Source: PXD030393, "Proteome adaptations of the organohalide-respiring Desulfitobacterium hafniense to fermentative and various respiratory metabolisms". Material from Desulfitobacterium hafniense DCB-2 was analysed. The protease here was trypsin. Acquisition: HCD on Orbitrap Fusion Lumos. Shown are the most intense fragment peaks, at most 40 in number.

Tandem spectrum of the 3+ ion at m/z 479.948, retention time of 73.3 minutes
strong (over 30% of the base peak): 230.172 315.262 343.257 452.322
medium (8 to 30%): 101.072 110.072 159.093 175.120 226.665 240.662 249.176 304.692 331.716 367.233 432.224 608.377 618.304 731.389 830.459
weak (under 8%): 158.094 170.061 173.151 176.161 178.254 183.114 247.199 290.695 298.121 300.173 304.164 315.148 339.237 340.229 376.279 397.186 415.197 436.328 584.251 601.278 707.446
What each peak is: 175.12 (y1+), 304.16 (y2+), 432.22 (y3+), 618.30 (y4+), 731.39 (y5+), 830.46 (y6+), 343.26 (b1+), 240.66 (b2++), 608.38 (b3+), 304.69 (b3++), 707.45 (b4+), 158.09 (y1-NH3+), 415.20 (y3-NH3+), 601.28 (y4-NH3+), 315.26 (a1+), 452.32 (a2+), 300.17 (internal LW), 315.15 (internal WQ), 101.07 (Q immonium), 110.07 (H immonium), 159.09 (W immonium), 230.17 (tag ion)
Plausible peptides:
1) [+229.1629]-IHQVLWQER [99%]
Mods: a TMT 6/10/11-plex tag on the N-terminus
Elemental formula: C63[13C]4H105N18[15N]O16
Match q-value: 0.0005
Source protein: VWA containing CoxE family protein (Dhaf_2760, B8FWH3)
Location: 204-212
Organism: Desulfitobacterium hafniense
Order taken from the database: none